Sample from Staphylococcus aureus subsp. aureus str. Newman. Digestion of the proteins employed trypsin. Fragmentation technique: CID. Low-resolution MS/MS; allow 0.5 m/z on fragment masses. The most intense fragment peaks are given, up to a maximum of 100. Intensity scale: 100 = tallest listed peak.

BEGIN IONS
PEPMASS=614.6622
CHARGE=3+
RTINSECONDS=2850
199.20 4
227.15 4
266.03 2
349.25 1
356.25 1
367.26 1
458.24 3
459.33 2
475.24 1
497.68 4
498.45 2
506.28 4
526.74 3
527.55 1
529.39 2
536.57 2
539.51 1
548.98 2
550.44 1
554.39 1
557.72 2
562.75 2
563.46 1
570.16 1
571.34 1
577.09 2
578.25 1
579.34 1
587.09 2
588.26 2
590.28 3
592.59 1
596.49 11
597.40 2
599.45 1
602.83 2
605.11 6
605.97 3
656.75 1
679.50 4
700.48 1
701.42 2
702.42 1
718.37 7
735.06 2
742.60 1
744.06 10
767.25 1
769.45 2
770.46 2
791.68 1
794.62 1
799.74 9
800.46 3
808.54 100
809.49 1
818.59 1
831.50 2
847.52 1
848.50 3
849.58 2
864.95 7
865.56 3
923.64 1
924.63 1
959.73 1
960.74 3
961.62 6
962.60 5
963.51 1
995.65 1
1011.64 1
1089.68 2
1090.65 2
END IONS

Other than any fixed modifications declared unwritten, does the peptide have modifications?
No.

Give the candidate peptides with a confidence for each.
IIEENRQQIQDTLNK, probability 99%

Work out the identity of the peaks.
199.20: a2; 227.15: b2; 458.24: y4-17; 506.28: b8^2; 562.75: b9^2; 590.28: y5; 679.50: y11^2; 701.42: y6-17; 702.42: y6-17 13C; 718.37: y6; 744.06: y12^2; 799.74: y13-18^2 or y13-17^2; 808.54: y13^2; 831.50: y7; 848.50: b14^2; 864.95: y14^2

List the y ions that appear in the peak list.
y5, y6, y7, y11, y12, y13 and y14.

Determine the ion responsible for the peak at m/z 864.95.
Assignment for m/z 864.95: y14^2, i.e. the last 14 residues (IEENRQQIQDTLNK), charge 2+.